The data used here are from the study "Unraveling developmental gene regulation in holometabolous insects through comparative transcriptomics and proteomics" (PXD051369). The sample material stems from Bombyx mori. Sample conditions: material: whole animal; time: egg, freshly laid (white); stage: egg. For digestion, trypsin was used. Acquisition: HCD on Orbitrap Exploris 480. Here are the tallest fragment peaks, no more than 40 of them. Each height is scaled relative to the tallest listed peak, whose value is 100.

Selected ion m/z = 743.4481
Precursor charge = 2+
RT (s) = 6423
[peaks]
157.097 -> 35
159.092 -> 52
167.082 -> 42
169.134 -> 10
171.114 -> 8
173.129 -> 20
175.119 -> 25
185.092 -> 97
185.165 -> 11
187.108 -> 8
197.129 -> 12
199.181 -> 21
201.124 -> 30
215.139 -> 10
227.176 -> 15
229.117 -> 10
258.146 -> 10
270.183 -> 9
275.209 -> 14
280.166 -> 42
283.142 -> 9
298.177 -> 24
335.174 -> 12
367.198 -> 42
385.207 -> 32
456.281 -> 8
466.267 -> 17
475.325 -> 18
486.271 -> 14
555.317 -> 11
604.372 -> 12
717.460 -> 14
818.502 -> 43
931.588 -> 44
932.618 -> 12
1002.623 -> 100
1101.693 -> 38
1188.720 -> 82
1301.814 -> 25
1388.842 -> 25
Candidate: PSISVALTLESLKK, probability 99%
Elemental formula: C67H120N16O21
Calculated monoisotopic mass: 1484.8814 Da
Precursor error: +0.2 ppm
Intensity explained: 81%
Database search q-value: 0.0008
From protein: Gephyrin (BmGphn, A0A2Z6BY24)
Cleavage: one end was not made by the enzyme
Order taken from the database: S11-L12
Ion assignments: {"1002.623": "y9", "185.092": "b2", "1188.720": "y11", "931.588": "y8", "818.502": "y7", "367.198": "b4-H2O", "280.166": "b3-H2O", "167.082": "b2-H2O", "1101.693": "y10", "157.097": "a2", "385.207": "b4", "201.124": "int(SI)", "1388.842": "y13", "1301.814": "y12", "298.177": "b3", "173.129": "int(SI-CO)", "475.325": "y4", "466.267": "b5-H2O", "275.209": "y2", "717.460": "y6", "604.372": "y5", "197.129": "int(LT-H2O)", "555.317": "b6", "215.139": "int(LT)", "258.146": "int(SVA)", "270.183": "a3", "187.108": "int(SV)", "171.114": "int(VA)"}